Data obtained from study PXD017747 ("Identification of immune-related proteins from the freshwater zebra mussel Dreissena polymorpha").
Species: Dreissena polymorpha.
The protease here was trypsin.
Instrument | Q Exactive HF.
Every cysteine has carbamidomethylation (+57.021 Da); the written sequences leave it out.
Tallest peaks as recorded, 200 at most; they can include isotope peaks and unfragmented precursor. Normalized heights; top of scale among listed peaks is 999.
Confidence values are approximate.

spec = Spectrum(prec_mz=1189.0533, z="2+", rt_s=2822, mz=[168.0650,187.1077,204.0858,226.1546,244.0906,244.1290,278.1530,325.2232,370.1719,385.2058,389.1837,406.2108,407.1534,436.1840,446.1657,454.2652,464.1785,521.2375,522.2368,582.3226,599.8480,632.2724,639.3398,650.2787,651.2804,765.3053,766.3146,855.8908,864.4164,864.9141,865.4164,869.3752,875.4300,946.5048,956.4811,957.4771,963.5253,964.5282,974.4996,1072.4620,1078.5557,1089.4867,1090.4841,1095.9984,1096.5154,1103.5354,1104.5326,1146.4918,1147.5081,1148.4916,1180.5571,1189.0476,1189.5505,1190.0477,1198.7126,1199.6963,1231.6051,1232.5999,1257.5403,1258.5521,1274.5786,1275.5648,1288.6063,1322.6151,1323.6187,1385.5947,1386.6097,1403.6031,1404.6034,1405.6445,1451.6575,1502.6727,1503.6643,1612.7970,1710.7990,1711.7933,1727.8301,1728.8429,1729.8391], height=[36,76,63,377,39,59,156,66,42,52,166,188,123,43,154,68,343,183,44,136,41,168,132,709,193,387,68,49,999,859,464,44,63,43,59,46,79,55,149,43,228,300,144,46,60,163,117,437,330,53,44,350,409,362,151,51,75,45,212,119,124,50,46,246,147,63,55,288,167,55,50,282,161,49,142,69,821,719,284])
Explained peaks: 278.15 [y2 +MK]; 406.21 [y3 +Q]; 521.24 [y4 +D]; 765.31 [y6 +DE]; 1089.49 [y9 +PQV]; 1146.49 [y10 +G]; 1274.58 [y11 +Q]; 1403.60 [y12 +E]; 1502.67 [y13 +V]; 1096.00 [y20(2+)]; 187.11 [b2 +SV]; 244.13 [b3 +G]; 650.28 [b7]; 875.43 [b9 +PK]; 974.50 [b10 +V]; 1103.54 [b11 +E]; 1231.61 [b12 +Q]; 1288.61 [b13 +G]; 1612.80 [b16 +PQV]; 1727.83 [b17 +D]; 864.42 [b17(2+)]; 389.18 [y3-17]; 1072.46 [y9-17]; 1257.54 [y11-17]; 1385.59 [y12-18]; 370.17 [b5-18]; 632.27 [b7-18]; 956.48 [b10-18]; 1710.80 [b17-17]; 855.89 [b17-17(2+)]; 946.50 [a10]; 1180.56 [precursor-17(2+)]; 1189.05 [precursor(2+)]; 226.15 [int PK]; 244.09 [int DQ]; 325.22 [int PKV]; 407.15 [int SGFD]; 454.27 [int PKVE]; 582.32 [int PKVEQ]; 522.24 [y4 iso1]; 651.28 [b7 iso1]; 766.31 [y6 iso1]; 864.91 [b17(2+) iso1]; 865.42 [b17(2+) iso2]; 957.48 [b10-18 iso1]; 1090.48 [y9 iso1]; 1104.53 [b11 iso1]; 1189.55 [precursor(2+) iso1]; 1190.05 [precursor(2+) iso2]; 1232.60 [b12 iso1]; 1258.55 [y11-17 iso1]; 1386.61 [y12-18 iso1]; 1404.60 [y12 iso1]; 1503.66 [y13 iso1]; 1711.79 [b17-17 iso1]; 1728.84 [b17 iso1]; 1729.84 [b17 iso2]
Rank 1: SVGSGFDPKVEQGPQVDEDQMK [high, 99%]
Mods: none; Theoretical neutral mass: 2376.0904 Da; Precursor mass error: +0.7 ppm; Protein match: aldehyde dehydrogenase (NAD(+)) (DPMN_103504, A0A9D4HA63); Location: 350-371; Observed mass: 2376.092 Da; Order not shown by the fragments: S1-V2, S4-D7, P8-K9, P14-V16, M21-K22